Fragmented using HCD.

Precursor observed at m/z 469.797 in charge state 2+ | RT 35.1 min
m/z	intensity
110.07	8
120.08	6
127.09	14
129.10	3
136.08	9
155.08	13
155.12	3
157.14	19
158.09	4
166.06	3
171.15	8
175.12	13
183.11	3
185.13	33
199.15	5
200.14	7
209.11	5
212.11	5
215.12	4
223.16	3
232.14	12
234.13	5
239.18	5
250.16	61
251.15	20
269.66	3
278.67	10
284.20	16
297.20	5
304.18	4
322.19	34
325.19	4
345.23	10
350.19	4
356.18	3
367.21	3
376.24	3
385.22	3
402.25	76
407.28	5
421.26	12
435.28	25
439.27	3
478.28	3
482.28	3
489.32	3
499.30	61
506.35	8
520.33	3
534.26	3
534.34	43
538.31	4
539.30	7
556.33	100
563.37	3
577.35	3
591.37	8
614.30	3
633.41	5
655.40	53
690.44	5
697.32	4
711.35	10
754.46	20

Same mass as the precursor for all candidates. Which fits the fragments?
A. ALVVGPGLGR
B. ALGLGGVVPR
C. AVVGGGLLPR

ALVVGPGLGR (A).

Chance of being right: 0.99
Identified fragments: {"internal GP-CO": 127.09, "internal GP": 155.08, "a2": 157.14, "y1-NH3": 158.09, "internal VV-CO": 171.15, "y1": 175.12, "b2": 185.13, "internal VV": 199.15, "internal GPG": 212.11, "y2-NH3": 215.12, "y2": 232.14, "y5 2+": 250.16, "y6 2+": 278.67, "b3": 284.20, "internal GPGL": 325.19, "y3": 345.23, "y4-NH3": 385.22, "y4": 402.25, "y5-NH3": 482.28, "y5": 499.30, "y6-NH3": 539.30, "y6": 556.33, "y7": 655.40, "y8": 754.46}